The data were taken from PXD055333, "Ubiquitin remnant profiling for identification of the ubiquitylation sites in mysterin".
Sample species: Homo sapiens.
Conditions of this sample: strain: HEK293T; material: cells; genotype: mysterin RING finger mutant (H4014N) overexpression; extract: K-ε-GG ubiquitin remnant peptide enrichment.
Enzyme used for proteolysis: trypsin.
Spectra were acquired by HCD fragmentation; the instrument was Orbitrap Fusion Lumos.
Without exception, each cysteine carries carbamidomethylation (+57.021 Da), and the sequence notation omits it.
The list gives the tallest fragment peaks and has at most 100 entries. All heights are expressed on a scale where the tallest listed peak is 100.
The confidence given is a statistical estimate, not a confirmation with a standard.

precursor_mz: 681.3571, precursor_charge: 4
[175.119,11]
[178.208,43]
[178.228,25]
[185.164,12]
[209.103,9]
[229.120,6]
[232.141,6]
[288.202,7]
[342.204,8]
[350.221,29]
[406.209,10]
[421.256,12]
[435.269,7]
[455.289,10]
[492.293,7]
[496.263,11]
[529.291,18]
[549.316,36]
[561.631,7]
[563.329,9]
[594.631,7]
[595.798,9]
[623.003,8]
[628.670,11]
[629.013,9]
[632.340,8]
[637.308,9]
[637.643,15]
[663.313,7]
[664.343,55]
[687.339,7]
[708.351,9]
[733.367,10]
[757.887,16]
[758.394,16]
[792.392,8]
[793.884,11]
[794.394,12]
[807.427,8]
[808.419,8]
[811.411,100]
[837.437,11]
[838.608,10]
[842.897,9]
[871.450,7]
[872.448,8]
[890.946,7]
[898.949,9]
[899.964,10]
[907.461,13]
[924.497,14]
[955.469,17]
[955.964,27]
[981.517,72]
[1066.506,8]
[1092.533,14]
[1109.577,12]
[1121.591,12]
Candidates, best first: {"VLHAAASAGEHEK[GG]VVQGLFDNFLR": "99%"}
Chemical formula: C121H188N36O36 | Calculated monoisotopic mass: 2721.3987 Da | Error: +0.2 ppm | Intensity explained: 59% | Cleavages seen: 17 of 23 | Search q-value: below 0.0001 | Residues the ladder does not order: V1-L2, S7-E10, H11-K13
Assignments:
175.12	y1+ +R
288.20	y2+ +L
435.27	y3+ +F
549.32	y4+ +N
664.34	y5+ +D
811.41	y6+ +F
406.21	y6++
924.50	y7+ +L
981.52	y8+ +G
1109.58	y9+ +Q
837.44	y22+++
350.22	b3+ +VLH
421.26	b4+ +A
492.29	b5+ +A
563.33	b6+ +A
907.46	b10+
708.35	b13++ +HEK[GG]
757.89	b14++ +V
807.43	b15++ +V
871.45	b16++ +Q
899.96	b17++ +G
794.39	y6-NH3+
1092.53	y9-NH3+
890.95	b17-H2O++
185.16	a2+
209.10	HA internal
758.39	b14++ isotope